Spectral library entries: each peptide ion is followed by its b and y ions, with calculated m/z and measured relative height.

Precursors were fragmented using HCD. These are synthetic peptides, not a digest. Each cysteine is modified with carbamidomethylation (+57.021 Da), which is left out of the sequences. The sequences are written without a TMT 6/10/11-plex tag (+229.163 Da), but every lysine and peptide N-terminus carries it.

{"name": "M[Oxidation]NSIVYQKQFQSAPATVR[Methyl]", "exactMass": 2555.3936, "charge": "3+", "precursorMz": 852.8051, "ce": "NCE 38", "mz": [189.135,288.203,358.208,377.206,389.251,460.288,491.249,557.341,578.281,628.378,691.365,715.410,719.910,738.430,783.939,790.433,802.460,843.468,857.474,883.991,921.503,933.525,953.496,965.019,990.067,990.537,1000.537,1033.583,1081.555,1090.605,1118.595,1475.853,1603.912,1766.975,1866.043], "intensity": [100,8,3,9,5,3,4,39,9,24,12,31,8,27,7,11,20,28,4,22,5,32,4,7,10,35,8,9,7,21,22,4,4,5,2], "label": ["y1","y2","y7++","b1","y3","y4","b2","y5","b3","y6","b4","y7","b8++","y11++","b9++","b5","y12++","y8","b10++","y13++","b11++","y14++","b6","b12++","y15++","y9","b13++","y16++","b7","y17++","y10","y11","y12","y13","y14"]}

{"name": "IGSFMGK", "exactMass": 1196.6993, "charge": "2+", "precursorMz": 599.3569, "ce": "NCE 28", "mz": [343.254,376.276,400.276,433.297,487.308,564.338,634.376,711.406,765.417,798.438,855.460], "intensity": [100,17,19,35,26,36,27,24,14,15,95], "label": ["b1","y1","b2","y2","b3","y3","b4","y4","b5","y5","y6"]}

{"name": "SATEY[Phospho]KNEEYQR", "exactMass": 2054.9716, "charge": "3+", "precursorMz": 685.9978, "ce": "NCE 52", "mz": [175.119,303.178,317.202,388.239,466.241,489.287,595.283,609.812,618.330,724.326,838.369,861.359], "intensity": [100,19,52,36,25,25,15,3,36,5,4,7], "label": ["y1","y2","b1","b2","y3","b3","y4","b6++","b4","y5","y6","b5"]}